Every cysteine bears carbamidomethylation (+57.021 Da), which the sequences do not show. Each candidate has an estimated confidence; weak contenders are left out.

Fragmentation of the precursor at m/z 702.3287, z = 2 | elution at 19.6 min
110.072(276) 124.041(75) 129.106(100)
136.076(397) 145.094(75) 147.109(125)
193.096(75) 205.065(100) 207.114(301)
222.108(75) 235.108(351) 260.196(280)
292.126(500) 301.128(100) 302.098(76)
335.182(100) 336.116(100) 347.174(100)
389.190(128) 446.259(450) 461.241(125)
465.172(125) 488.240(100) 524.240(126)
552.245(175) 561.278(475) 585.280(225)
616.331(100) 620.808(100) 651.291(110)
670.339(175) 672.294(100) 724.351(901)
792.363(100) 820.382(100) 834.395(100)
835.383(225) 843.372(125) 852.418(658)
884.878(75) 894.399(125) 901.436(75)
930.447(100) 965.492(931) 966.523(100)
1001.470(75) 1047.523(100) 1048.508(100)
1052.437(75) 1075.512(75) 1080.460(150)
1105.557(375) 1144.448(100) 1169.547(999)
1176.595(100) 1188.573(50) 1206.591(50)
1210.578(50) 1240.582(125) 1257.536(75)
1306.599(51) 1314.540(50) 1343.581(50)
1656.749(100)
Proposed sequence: YAGM[Oxidation]LQYDGELK, probability 0.99
PTMs: oxidation on M4; Calculated mass: 1402.6439 Da; Bonds covered: 10 of 11; Neutral mass: 1402.643 Da; Residues whose order the peaks leave open: G9-E10
Matched peaks:
| m/z | ion |
|---|---|
| 260.196 | y2+ |
| 446.259 | y4+ |
| 561.278 | y5+ |
| 724.351 | y6+ |
| 852.418 | y7+ |
| 965.492 | y8+ |
| 1169.547 | y10+ |
| 585.280 | y10++ |
| 1240.582 | y11+ |
| 620.808 | y11++ |
| 235.108 | b2+ |
| 292.126 | b3+ |
| 552.245 | b5+ |
| 843.372 | b7+ |
| 1144.448 | b10+ |
| 1257.536 | b11+ |
| 834.395 | y7-H2O+ |
| 835.383 | y7-NH3+ |
| 894.399 | b8-CH4SO+ |
| 1080.460 | b10-CH4SO+ |
| 207.114 | a2+ |
| 205.065 | internal-GM[Oxidation] |
| 302.098 | internal-DGE |
| 336.116 | internal-YDG |
| 136.076 | Y immonium |

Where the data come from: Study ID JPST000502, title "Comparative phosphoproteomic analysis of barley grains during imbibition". The proteins were cleaved with trypsin. The measurements were made on TripleTOF 5600.